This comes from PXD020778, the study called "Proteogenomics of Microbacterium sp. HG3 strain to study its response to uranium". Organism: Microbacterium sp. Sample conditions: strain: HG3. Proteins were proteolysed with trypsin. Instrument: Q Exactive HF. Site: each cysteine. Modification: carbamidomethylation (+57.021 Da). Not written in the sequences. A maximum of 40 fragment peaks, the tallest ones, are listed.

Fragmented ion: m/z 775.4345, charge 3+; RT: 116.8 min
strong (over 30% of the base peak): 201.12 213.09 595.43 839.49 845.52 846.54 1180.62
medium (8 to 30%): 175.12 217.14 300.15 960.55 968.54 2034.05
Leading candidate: RILLVEDEPDLADPLAYLLR
Estimated confidence: 90%
Other contenders: none
Elemental formula: C106H174N26O32 | Mass error: +1.3 ppm | Explained intensity: 80% | Bonds covered: 7 of 19 | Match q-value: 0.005 | From protein: Response regulator transcription factor (NMQ05_13705, A0ACD4B3B3) | Residues: 3-22 | Observed mass: 2323.282 Da | Termini: one end was not made by the enzyme
Ion assignments:
- y1, 175.12
- y7, 845.52
- y8, 960.55
- b5, 595.43
- b7, 839.49
- b8, 968.54
- b10, 1180.62
- internal PD, 213.09
- internal DLA, 300.15